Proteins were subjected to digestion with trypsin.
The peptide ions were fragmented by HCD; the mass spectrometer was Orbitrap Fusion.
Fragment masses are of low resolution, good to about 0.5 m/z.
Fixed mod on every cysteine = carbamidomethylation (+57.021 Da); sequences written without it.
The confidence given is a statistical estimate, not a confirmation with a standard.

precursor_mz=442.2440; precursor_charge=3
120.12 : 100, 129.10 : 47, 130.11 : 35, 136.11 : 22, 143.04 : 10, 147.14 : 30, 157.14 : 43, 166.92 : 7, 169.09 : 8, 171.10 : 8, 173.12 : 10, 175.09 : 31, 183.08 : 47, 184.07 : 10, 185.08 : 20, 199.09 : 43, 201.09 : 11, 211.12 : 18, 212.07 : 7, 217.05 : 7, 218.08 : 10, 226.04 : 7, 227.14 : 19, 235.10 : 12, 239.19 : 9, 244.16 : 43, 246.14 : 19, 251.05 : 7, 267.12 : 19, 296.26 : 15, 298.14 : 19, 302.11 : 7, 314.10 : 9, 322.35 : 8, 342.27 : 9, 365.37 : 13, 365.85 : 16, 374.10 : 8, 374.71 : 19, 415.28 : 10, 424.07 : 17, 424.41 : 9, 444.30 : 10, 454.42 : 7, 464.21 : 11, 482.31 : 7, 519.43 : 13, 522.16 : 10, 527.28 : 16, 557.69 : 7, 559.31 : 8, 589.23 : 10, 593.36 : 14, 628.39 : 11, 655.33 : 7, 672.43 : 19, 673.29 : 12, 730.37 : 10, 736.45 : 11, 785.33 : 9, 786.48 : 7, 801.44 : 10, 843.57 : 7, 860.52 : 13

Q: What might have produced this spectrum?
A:
1) IPEALAHEVFAK - confident, 99%

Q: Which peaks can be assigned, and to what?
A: Imm-F at 120.12; y1-H2O at 129.10; y1 at 147.14; a2 at 183.08; y2-NH3 at 201.09; b2 at 211.12; y2 at 218.08; y6³⁺ at 244.16; b6²⁺ at 298.14; y3 at 365.37; y6²⁺ at 365.85; y4 at 464.21; y10²⁺ at 557.69; y5 at 593.36; y6 at 730.37; y7 at 801.44; b8-H2O at 843.57

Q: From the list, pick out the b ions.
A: b2 and b6.